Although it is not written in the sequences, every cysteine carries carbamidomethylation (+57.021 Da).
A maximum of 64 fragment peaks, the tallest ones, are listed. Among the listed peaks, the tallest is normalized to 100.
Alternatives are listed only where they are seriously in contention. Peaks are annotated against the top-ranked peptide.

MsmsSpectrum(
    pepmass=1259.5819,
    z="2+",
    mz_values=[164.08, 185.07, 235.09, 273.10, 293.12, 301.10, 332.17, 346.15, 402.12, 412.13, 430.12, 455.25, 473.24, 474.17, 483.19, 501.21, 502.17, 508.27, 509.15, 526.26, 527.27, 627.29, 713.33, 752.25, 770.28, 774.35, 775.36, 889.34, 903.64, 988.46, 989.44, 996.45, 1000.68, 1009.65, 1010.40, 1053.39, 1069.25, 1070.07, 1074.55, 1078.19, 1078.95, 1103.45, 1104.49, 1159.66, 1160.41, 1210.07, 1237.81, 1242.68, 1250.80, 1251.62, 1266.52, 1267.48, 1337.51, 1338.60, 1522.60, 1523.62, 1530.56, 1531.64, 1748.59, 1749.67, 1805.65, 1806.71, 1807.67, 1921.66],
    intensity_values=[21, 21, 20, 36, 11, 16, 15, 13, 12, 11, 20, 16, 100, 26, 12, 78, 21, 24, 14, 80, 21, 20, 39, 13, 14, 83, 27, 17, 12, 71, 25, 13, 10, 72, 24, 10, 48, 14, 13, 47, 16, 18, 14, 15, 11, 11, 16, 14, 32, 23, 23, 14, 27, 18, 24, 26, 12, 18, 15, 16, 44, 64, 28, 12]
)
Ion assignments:
* 185.07 = y1 +R[+10.0083]
* 332.17 = y2 +F
* 526.26 = y4 +PP
* 627.29 = y5 +T
* 774.35 = y6 +F
* 889.34 = y7 +D
* 988.46 = y8 +V
* 1103.45 = y9 +D
* 1266.52 = y10 +Y
* 1337.51 = y11 +A
* 1522.60 = y13 +GQ
* 1805.65 = y16 +GPE
* 903.64 = y16++
* 1009.65 = y18++ +PD
* 1078.19 = y19++ +H
* 1159.66 = y20++ +Y
* 1210.07 = y21++ +T
* 501.21 = b4
* 713.33 = b6 +PD
* 770.28 = b7 +G
* 996.45 = b9 +PE
* 1053.39 = b10 +G
* 1530.56 = b14
* 412.13 = y3-NH3
* 508.27 = y4-H2O
* 346.15 = b3-H2O
* 483.19 = b4-H2O
* 752.25 = b7-H2O
* 473.24 = a4
* 1250.80 = precursor-H2O++
* 502.17 = b4 isotope
* 527.27 = y4 isotope
* 775.36 = y6 isotope
* 989.44 = y8 isotope
* 1104.49 = y9 isotope
* 1267.48 = y10 isotope
* 1338.60 = y11 isotope
* 1523.62 = y13 isotope
Candidate: VTYHPDGPEGQAYDVDFTPPFR[+10.0083]
Confidence: very high
Elemental formula: C109[13C]6H158N24[15N]4O36
Calculated monoisotopic mass: 2517.1476 Da
Source protein: Lysine--tRNA ligase (KARS1, Q15046)
Residues: 371-392
Observed mass: 2517.149 Da

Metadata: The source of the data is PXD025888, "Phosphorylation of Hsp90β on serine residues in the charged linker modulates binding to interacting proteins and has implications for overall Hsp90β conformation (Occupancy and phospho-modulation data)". Sample organism: Homo sapiens. Instrument = Orbitrap Fusion. Fragment m/z values are accurate only to about 0.5.